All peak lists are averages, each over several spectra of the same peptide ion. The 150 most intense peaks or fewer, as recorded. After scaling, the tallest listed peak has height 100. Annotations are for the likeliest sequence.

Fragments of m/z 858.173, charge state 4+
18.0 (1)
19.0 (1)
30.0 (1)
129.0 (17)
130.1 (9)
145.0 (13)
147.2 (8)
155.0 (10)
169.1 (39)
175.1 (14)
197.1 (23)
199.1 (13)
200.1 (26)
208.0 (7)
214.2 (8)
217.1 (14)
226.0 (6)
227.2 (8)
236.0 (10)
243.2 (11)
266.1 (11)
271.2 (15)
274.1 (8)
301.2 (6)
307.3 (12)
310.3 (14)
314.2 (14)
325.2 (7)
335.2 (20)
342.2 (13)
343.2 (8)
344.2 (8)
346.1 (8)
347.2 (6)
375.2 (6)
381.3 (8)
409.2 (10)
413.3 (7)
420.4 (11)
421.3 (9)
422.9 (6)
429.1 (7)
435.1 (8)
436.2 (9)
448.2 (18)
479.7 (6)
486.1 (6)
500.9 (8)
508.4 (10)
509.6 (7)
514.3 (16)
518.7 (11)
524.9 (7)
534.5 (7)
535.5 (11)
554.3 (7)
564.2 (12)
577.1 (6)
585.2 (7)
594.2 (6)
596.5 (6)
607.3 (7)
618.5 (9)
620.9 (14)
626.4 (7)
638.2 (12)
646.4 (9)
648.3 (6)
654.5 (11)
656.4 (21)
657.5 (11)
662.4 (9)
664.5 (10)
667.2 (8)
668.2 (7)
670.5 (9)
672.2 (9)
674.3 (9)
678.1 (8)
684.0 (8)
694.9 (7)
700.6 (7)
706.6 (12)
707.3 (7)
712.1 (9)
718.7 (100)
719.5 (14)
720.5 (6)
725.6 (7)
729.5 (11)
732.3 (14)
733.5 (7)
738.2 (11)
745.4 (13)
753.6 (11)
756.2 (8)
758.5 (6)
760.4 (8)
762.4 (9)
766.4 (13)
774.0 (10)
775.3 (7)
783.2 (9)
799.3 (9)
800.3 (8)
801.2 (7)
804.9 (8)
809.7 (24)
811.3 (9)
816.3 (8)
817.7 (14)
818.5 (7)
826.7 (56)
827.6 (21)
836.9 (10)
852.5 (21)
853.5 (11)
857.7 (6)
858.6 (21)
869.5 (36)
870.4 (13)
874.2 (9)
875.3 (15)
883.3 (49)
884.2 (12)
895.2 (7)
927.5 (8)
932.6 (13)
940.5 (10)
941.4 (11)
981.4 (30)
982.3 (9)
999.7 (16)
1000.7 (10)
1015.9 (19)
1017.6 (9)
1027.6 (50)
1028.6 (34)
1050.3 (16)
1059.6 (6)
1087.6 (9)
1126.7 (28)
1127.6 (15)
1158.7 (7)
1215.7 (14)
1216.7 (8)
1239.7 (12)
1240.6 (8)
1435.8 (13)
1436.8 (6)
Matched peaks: 175.1 is y1 +R, 375.2 is y3 +TV, 618.5 is y5 +NE, 732.3 is y6 +N, 869.5 is y7 +H, 940.5 is y8 +A, 1027.6 is y9 +S, 514.3 is y9^2+, 1126.7 is y10 +V, 1239.7 is y11 +L, 1435.8 is y13 +PV, 718.7 is y13^2+, 826.7 is y15^2+ +SE, 883.3 is y16^2+ +I, 932.6 is y17^2+ +V, 129.0 is b2 +GA, 200.1 is b3 +A, 271.2 is b4 +A, 342.2 is b5 +A, 656.4 is b8 +GKE, 852.5 is b10 +PV, 999.7 is b11 +F, 1215.7 is b13 +SE, 381.3 is b6-H2O, 30.0 is a1, 243.2 is a4, 657.5 is b8 isotope, 733.5 is y6 isotope, 853.5 is b10 isotope, 870.4 is y7 isotope, 1000.7 is b11 isotope, 1028.6 is y9 isotope, 1127.6 is y10 isotope, 1216.7 is b13 isotope, 1436.8 is y13 isotope
Putative peptide: GAAAAGKEPVFSESS(+79.97)PVISEPVLVSAHNNETVR 0.75; alternatively GAAAAGKEPVFSES(+79.97)SPVISEPVLVSAHNNETVR 0.15; alternatively GAAAAGKEPVFS(+79.97)ESSPVISEPVLVSAHNNETVR 0.05
These differ only in where the modification sits.

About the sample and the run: This sample is of Zea mays origin. MS2 fragmentation method: HCD. MS2 resolution: low (0.5 m/z tolerance).